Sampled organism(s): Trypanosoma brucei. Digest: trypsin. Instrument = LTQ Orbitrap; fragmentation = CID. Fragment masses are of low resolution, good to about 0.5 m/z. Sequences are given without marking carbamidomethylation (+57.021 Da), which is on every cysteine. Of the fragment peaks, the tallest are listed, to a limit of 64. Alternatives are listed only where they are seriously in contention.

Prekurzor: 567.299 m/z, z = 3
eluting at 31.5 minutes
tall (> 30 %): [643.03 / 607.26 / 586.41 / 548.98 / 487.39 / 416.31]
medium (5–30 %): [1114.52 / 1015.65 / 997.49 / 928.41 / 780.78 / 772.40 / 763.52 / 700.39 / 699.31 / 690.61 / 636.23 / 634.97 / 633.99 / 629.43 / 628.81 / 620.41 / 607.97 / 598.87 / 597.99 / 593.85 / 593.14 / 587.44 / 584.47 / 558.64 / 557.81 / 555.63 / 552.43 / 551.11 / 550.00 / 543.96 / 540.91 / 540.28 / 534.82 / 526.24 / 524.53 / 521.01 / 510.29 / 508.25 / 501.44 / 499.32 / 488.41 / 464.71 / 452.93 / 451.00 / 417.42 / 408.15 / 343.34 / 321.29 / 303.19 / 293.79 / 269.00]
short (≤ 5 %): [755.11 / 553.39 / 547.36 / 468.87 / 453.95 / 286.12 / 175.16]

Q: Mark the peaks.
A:
y1 175.16
y2 303.19
y3 416.31
y4 487.39
y5 586.41
y5++ 293.79
y6++ 343.34
b5 408.15
b7 636.23
b9 928.41
b9++ 464.71
b10++ 508.25
b11 1114.52
b11++ 557.81
b12++ 607.26
b13++ 643.03
b14++ 699.31
y2-NH3 286.12
b10-H2O 997.49
b10-H2O++ 499.32
b13-H2O++ 633.99
b15++ or y14-H2O++ 763.52
y14++ or y7 772.40
y3 iso1 417.42
y4 iso1 488.41
y5 iso1 587.44

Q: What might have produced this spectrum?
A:
- GVGHGIDYESVVALQR	very high

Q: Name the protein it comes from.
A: Isopentenyl-diphosphate delta-isomerase, putative (Tb09.211.0700, Q38E87), residues 202 to 217.

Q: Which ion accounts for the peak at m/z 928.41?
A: m/z 928.41 = b9; the first 9 residues (GVGHGIDYE), charge 1+.

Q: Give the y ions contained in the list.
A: y1, y2, y3, y4, y5 and y6.

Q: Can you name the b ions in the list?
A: b5, b7, b9, b10, b11, b12, b13 and b14.